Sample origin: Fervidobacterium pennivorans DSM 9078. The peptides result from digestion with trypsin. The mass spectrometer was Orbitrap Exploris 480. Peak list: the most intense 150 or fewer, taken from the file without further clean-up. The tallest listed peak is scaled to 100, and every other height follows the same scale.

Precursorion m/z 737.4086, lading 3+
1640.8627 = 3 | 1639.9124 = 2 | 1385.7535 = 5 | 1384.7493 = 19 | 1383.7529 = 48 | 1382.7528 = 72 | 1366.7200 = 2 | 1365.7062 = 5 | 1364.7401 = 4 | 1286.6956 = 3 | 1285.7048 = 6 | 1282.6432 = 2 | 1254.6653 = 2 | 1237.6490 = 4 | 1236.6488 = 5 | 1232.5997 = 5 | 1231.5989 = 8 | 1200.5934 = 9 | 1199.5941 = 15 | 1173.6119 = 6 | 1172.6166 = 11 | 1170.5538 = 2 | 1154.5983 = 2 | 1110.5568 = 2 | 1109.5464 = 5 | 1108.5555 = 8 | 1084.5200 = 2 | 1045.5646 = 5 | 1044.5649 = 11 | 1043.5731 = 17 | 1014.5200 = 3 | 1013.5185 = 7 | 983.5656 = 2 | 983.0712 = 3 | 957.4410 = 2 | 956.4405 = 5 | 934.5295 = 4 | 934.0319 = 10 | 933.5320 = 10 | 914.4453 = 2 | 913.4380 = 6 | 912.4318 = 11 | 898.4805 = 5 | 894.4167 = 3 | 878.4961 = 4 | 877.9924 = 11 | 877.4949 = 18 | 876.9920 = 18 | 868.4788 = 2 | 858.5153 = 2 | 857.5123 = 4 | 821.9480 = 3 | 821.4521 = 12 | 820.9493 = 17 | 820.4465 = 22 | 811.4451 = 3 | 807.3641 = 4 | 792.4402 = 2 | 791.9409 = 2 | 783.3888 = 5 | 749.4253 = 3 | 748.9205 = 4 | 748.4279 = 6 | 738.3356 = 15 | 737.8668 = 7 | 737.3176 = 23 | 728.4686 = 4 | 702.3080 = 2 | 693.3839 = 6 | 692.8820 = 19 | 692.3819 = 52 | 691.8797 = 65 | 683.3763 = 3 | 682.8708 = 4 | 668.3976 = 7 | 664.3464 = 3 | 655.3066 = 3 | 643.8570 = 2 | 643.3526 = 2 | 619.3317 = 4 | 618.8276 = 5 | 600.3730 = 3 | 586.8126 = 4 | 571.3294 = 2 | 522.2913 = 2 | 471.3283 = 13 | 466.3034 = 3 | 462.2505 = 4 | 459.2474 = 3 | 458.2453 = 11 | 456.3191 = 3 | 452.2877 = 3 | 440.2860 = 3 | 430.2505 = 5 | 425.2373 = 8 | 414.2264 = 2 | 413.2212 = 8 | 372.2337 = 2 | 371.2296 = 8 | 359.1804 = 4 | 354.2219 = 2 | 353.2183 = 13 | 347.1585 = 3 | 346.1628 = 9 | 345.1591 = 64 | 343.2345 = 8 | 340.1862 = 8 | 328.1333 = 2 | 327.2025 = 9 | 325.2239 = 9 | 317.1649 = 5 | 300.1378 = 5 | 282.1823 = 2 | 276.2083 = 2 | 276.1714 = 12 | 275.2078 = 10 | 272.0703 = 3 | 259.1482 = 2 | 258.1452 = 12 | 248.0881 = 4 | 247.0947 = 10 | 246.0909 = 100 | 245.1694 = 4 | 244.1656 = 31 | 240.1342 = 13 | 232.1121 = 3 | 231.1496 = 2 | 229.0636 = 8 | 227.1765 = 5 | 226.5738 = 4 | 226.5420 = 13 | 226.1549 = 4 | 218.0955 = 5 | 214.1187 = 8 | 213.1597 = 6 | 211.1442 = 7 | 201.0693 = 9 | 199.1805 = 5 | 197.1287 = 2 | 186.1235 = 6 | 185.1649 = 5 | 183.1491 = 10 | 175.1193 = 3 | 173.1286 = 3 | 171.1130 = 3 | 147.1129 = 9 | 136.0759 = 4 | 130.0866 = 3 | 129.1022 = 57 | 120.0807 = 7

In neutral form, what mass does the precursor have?
2209.204 Da, obtained as 3 × (m/z − 1.00728).

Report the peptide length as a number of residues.
Length: 20 residues.

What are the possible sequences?
MNVILGSIPLEGEEKEPVKK
Est. probability: 0.99
Lower-ranked matches: none

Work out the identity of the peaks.
y1-H2O 129.1022; y1-NH3 130.0866; y1 147.1129; int LG 171.1130; int IP-CO 183.1491; int VI-CO 185.1649; int NV-CO 186.1235; int PV 197.1287; int IL-CO 199.1805; int IP 211.1442; int VI 213.1597; int NV 214.1187; a2 218.0955; int IL 227.1765; b2-NH3 229.0636; int EK-H2O 240.1342; b2 246.0909; b2 iso1 247.0947; int EK 258.1452; int EK iso1 259.1482; y2 275.2078; y2 iso1 276.2083; a3 317.1649; int PVK 325.2239; int NVI 327.2025; b3-NH3 328.1333; int PLE 340.1862; b3 345.1591; b3 iso1 346.1628; int ILGS 371.2296; int ILGS iso1 372.2337; a4 430.2505; int NVIL 440.2860; b4 458.2453; b4 iso1 459.2474; y4 471.3283; y9++ 522.2913; b5 571.3294; y10++ 586.8126; y5 600.3730; y11++ 643.3526; y11++ iso1 643.8570; y12-H2O++ 682.8708; y12-H2O++ iso1 683.3763; y12++ 691.8797; y12++ iso1 692.3819; y12++ iso2 692.8820; y12++ iso3 693.3839; y6 728.4686; y13++ 748.4279; y14++ 791.9409; y14++ iso1 792.4402; b8-NH3 811.4451; y15++ 820.4465; y15++ iso1 820.9493; y15++ iso2 821.4521; y15++ iso3 821.9480; y7 857.5123; y7 iso1 858.5153; y16-NH3++ 868.4788; y16++ 876.9920; y16++ iso1 877.4949; y16++ iso2 877.9924; y16++ iso3 878.4961; y17++ 933.5320; y17++ iso1 934.0319; y17++ iso2 934.5295; y18++ 983.0712; y18++ iso1 983.5656; y9 1043.5731; y10-H2O 1154.5983; y10 1172.6166; y10 iso1 1173.6119; y11 1285.7048; y12-H2O 1364.7401; y12 1382.7528; y12 iso1 1383.7529; y12 iso2 1384.7493; y12 iso3 1385.7535